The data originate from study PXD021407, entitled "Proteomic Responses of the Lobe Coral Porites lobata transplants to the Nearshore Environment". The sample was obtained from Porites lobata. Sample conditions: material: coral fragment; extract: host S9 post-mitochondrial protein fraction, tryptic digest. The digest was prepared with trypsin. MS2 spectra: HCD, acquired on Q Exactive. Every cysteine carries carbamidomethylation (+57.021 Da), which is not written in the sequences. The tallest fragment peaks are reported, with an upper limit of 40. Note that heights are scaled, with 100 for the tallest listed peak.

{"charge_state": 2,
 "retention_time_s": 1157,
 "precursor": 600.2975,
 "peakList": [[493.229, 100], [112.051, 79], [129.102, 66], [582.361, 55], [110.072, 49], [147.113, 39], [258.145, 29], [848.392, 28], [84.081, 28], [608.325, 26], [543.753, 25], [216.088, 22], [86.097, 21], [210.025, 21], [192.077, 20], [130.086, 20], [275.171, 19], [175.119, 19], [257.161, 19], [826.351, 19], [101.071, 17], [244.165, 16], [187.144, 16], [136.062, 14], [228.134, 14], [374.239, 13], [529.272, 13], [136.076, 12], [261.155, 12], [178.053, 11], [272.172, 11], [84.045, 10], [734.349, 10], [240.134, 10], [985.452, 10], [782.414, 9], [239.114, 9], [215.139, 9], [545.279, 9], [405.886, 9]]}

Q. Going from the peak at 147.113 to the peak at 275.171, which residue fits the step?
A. Observed 128.058, residue mass 128.059, matched to glutamine (Q).

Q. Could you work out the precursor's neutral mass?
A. 1198.580 Da, where the mass equals 2 times (m/z − 1.00728).

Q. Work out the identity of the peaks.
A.
* 147.11 = y1
* 275.17 = y2
* 374.24 = y3
* 734.35 = y6
* 848.39 = y7
* 985.45 = y8
* 493.23 = y8^2
* 543.75 = y9^2
* 215.14 = b2
* 826.35 = b7
* 129.10 = y1-H2O
* 130.09 = y1-NH3
* 257.16 = y2-H2O
* 258.15 = y2-NH3
* 187.14 = a2
* 228.13 = int VQ
* 239.11 = int TH
* 84.05 = immonium Q-NH3
* 84.08 = immonium K-NH3
* 86.10 = immonium L/I
* 101.07 = immonium Q
* 110.07 = immonium H

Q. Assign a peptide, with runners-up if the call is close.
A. LTHNDNMVQK
How sure: near certain, 99%

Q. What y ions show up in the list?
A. y1, y2, y3, y6, y7, y8 and y9.

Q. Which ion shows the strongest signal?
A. Ion y8^2 is the peak at m/z 493.229: the last 8 residues (HNDNMVQK), charge 2+.

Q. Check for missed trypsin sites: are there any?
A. The peptide contains none.